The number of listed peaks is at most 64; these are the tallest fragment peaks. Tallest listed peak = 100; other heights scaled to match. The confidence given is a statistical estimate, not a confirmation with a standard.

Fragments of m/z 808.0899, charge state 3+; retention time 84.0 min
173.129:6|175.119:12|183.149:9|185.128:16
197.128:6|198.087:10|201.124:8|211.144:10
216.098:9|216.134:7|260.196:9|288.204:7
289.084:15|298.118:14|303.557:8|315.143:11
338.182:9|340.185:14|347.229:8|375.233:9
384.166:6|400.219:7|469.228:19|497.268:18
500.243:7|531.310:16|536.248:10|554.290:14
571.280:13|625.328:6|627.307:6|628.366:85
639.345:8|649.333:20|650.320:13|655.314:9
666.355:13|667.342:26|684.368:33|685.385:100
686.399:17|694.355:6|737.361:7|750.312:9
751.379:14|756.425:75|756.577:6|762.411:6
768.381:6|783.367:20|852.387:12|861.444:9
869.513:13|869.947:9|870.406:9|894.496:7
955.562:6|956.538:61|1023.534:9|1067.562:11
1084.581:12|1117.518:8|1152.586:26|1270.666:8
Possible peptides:
1. LASQGNLPLEEWQSLAGPPSSKL (secure, 99%)
Error: -2.5 ppm; Share of listed intensity explained: 71%; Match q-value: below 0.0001; From protein: Peroxisomal bifunctional enzyme (EHHADH, A0AAA9SND8); Measured neutral mass: 2421.248 Da; Order not fixed by the main ion series: L1-A2, S3-Q4, G5-N6, P8-L9, P19-S20, K22-L23
Annotation: y7 at 685.39, y6 at 628.37, y8 at 756.43, y10 at 956.54, b7 at 684.37, b11 at 1152.59, b7-NH3 at 667.34, internal PLEEWQ at 783.37, internal PLEE at 469.23, internal PPSSK at 497.27, b2 at 185.13, y5 at 531.31, internal PLE at 340.19, y9 at 869.51, b7-H2O at 666.36, b6 at 571.28, y11 at 1084.58, y11-NH3 at 1067.56, internal WQ at 315.14, internal LP at 211.14, internal SQ-H2O at 198.09, internal LP-CO at 183.15, y2 at 260.20, y16-NH3(2+) at 861.44, internal SQ at 216.10, b10 at 1023.53, y16(2+) at 869.95, y3 at 347.23, internal SL at 201.12, y12 at 1270.67, internal SK at 216.13, b4 at 400.22, b9 at 894.50, internal SL-CO at 173.13

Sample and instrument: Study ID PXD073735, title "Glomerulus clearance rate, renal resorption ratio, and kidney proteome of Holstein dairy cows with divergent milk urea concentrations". The sample derives from Bos taurus. The sample: strain: German Holstein; material: kidney cortex and medulla; medium: total mixed ration, 15% crude protein. Enzyme: trypsin. Instrument: Q Exactive HF.